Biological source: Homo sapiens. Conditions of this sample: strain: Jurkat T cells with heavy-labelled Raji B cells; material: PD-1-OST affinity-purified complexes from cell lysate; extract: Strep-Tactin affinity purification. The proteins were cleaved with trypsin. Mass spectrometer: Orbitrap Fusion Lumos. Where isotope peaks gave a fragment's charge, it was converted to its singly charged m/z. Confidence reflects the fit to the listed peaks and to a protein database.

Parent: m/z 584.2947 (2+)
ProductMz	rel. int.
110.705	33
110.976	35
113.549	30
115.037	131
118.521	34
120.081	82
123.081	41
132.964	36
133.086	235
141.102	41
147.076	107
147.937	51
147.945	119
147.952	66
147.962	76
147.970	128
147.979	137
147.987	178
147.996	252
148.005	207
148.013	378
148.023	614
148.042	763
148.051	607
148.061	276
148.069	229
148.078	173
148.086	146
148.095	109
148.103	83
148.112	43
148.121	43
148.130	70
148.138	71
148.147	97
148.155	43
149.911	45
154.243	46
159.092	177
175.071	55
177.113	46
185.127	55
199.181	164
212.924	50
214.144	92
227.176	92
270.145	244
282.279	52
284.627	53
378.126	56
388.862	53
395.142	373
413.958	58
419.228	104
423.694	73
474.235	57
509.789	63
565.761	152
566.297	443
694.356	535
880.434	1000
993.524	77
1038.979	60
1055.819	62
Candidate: SSIWQFFSR(+10)
Match confidence: almost certain
Not ruled out: none
PTMs: a heavy SILAC label on R9
Chemical formula: C49[13C]6H76N10[15N]4O14
Theoretical neutral mass: 1166.5748 Da
Precursor error: +0.0 ppm
Cleavages seen: 6 of 8
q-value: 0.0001
Protein match: C-Jun-amino-terminal kinase-interacting protein 4 (SPAG9, O60271)
Location: 550-558
Species: Homo sapiens
Measured neutral mass: 1166.575 Da
What each peak is: y1+ +R(+10) at 185.127 | y3+ +FS at 419.228 | y4+ +F at 566.297 | y5+ +Q at 694.356 | y6+ +W at 880.434 | y7+ +I at 993.524 | b2+ +SS at 175.071 | b4+ +IW at 474.235 | b3-H2O+ at 270.145 | a2+ at 147.076 | F immonium at 120.081 | W immonium at 159.092